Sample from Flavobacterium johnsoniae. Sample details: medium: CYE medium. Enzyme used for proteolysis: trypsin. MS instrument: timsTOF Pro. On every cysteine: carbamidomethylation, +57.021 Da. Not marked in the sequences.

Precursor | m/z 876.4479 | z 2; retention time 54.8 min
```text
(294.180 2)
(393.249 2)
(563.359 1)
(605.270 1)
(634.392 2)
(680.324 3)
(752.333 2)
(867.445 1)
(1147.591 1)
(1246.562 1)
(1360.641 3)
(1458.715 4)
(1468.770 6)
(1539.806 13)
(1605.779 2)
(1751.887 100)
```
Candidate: PDAPSHFQHTAGLVFK
Match confidence: near certain, 99%
Competing matches: none in contention
Monoisotopic mass: 1750.8791 Da
Share of listed intensity explained: 97%
Bonds covered: 10 of 15
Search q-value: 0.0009
Neutral mass: 1750.881 Da
Cleavage: one end was not made by the enzyme
Fragment matches: precursor 1751.887 | y(14) 1539.806 | y(13) 1468.770 | b(14) 1458.715 | b(13)++ 680.324 | y(3) 393.249 | b(15) 1605.779 | y(2) 294.180 | b(7) 752.333 | y(6) 634.392 | precursor-H2O++ 867.445 | b(12) 1246.562 | y(5) 563.359 | b(6) 605.270